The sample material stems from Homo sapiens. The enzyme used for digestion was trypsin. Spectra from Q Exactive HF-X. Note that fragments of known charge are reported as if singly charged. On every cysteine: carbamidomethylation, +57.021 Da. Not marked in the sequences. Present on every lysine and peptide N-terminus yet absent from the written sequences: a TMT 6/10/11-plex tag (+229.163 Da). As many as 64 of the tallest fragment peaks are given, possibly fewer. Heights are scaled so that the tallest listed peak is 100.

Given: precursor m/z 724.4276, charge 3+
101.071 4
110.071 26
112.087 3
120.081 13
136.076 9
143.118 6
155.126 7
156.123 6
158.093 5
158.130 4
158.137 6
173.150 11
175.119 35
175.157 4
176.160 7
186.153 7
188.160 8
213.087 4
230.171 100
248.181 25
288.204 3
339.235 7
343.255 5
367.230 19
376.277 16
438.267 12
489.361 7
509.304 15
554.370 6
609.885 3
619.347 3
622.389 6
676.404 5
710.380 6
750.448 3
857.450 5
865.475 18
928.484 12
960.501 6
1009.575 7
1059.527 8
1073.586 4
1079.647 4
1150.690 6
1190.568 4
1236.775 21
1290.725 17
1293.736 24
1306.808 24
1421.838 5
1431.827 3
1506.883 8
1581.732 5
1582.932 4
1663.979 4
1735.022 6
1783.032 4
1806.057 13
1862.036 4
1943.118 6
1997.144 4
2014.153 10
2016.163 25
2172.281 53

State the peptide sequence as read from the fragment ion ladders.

The uncharged mass of the precursor at m/z 724.4276 (3+) is 2170.261 Da.

y series (read from the C-terminus; start 19.018, water plus a proton):
y1 175.119: +156.101 = R
y2 288.204: +113.085 = L/I
y ion 1306.808: +1018.604 = a stretch of undetermined residues
y ion 1421.838: +115.030 = D
MH+ exceeds the last y ion by 749.43, corresponding to a stretch of undetermined residues

b ladder as read from the N-terminus, with a proton (1.007) as the base:
b1 367.230: +366.223 = H with the terminal +229.16
b2 438.267: +71.037 = A
b3 509.304: +71.037 = A
b4 622.389: +113.085 = L/I
b5 750.448: +128.059 = Q
b6 865.475: +115.027 = D
b ion 1506.883: +641.408 = a stretch of undetermined residues
b ion 1783.032: +276.149 = a gap that could be L/I + Y
How far from the last b ion to MH+ minus water? 370.23 = a stretch of undetermined residues

From b 1783.032, y 288.204 and the neutral mass: 101.04 = T

So far the sequence reads HAALQD[641.408 Da][276.149 Da]TLR, with masses in place of the unread parts. L is written for L/I.

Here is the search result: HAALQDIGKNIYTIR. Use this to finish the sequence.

- IGK(tmt)N: calculated 641.406, observed 641.408
- IY: calculated 276.147, observed 276.149
Calculated mass 2170.263 Da; observed 2170.261 Da.

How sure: very strong, 99%
Matched peaks:
immonium Q	101.071
immonium H	110.071
immonium R-NH3	112.087
immonium Y	136.076
y1-NH3	158.093
y1	175.119
intact tag	230.171
y2	288.204
a1	339.235
b1	367.230
b2	438.267
b3	509.304
b4	622.389
b5	750.448
b6	865.475
y9	1306.808
y10	1421.838
b10	1506.883
b12	1783.032